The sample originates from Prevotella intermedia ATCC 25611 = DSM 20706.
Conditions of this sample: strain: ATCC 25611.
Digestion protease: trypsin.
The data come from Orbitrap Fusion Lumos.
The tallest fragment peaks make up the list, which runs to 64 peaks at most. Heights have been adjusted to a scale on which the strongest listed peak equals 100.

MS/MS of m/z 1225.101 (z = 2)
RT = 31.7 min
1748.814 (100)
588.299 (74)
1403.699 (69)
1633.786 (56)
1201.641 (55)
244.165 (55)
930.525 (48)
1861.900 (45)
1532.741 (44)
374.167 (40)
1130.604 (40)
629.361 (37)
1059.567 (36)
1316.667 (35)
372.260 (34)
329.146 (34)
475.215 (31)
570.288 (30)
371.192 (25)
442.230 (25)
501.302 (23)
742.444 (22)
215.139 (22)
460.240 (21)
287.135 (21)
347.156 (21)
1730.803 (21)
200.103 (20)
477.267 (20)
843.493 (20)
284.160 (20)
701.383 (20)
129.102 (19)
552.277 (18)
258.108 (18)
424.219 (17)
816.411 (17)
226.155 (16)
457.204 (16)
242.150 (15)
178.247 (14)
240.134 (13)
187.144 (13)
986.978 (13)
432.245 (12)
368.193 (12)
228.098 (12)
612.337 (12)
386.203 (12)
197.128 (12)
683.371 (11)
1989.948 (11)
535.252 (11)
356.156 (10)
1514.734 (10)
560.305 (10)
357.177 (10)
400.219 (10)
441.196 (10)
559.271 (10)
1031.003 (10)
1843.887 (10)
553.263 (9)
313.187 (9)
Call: ITSSAQIDTESDAAESTLQEKPK (99%)
Modifications: none; Molecular formula: C101H169N27O43; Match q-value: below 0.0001; Precursor neutral mass: 2448.187 Da; Order not fixed by the main ion series: I1-T2, P22-K23
Fragment annotation:
129.102: y1-H2O
187.144: a2
197.128: b2-H2O
200.103: AQ internal
215.139: b2
226.155: y2-H2O
242.150: QI internal
244.165: y2
258.108: QE internal
284.160: b3-H2O
287.135: SAQ internal
313.187: AQI internal
347.156: TSSA internal
357.177: QID internal
368.193: QEK-H2O internal
371.192: b4-H2O
372.260: y3
374.167: SSAQ internal
386.203: QEK internal
400.219: SAQI internal
432.245: a5
442.230: b5-H2O
460.240: b5
501.302: y4
560.305: a6
570.288: b6-H2O
588.299: b6
612.337: y5-NH3
629.361: y5
683.371: b7-H2O
701.383: b7
742.444: y6
816.411: b8
843.493: y7
930.525: y8
986.978: y18-NH3^2
1031.003: y19^2
1059.567: y9
1130.604: y10
1201.641: y11
1316.667: y12
1403.699: y13
1514.734: y14-H2O
1532.741: y14
1633.786: y15
1730.803: y16-H2O
1748.814: y16
1843.887: y17-H2O
1861.900: y17
1989.948: y18